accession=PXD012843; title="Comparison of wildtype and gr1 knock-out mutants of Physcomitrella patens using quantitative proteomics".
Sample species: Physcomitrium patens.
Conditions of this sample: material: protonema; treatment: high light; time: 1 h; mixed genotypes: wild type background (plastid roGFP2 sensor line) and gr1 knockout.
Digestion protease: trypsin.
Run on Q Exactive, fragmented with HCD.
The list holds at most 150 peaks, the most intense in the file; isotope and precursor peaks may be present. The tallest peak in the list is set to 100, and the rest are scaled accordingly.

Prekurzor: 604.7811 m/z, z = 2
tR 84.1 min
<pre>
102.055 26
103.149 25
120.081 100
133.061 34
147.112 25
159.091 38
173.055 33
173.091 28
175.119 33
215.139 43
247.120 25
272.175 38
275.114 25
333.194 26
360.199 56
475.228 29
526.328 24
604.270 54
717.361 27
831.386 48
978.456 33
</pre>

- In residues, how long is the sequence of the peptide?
  10 residues long.

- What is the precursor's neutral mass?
  By the relation M = (m/z − 1.00728) × 2, M is 1207.548 Da.

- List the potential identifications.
  ETFNIEDGQR
Posterior probability: 99%

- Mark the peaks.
  102.06 a1, 120.08 imm F, 173.06 int. DG, 175.12 y1, 360.20 y3, 475.23 y4, 717.36 y6, 831.39 y7, 978.46 y8